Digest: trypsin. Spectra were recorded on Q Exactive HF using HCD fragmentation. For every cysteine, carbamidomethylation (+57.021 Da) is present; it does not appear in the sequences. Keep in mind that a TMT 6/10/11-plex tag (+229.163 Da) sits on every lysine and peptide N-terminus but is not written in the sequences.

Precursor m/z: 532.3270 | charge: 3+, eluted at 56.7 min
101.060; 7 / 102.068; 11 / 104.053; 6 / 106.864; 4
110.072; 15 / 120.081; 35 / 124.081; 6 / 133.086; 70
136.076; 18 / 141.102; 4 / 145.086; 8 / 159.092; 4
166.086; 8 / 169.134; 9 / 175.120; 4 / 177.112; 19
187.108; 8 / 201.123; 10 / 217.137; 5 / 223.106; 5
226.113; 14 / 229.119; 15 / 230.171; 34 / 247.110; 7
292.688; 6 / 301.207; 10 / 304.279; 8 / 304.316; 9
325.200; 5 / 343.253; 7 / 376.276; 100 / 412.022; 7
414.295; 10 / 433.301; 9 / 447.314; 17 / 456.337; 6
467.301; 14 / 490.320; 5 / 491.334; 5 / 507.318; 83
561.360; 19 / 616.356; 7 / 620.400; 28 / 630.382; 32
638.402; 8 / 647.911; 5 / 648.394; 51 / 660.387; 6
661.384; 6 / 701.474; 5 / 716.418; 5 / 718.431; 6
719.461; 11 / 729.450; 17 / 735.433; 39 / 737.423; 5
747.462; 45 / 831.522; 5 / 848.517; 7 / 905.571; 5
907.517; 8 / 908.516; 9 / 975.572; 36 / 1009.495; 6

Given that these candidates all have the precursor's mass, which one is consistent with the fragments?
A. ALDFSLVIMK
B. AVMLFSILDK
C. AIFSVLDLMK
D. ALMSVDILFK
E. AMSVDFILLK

Best fit: C
Series b and y, matched ions: 7 for A, 2 for B, 11 for C, 3 for D and 2 for E.

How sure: confident
Assigned peaks:
104.053,M immonium
120.081,F immonium
187.108,int. SV
201.123,int. LD-CO
229.119,int. LD
230.171,intact tag
301.207,b1
376.276,y1
414.295,b2
507.318,y2
561.360,b3
620.400,y3
630.382,b4-H2O
648.394,b4
729.450,b5-H2O
735.433,y4
747.462,b5
848.517,y5
975.572,b7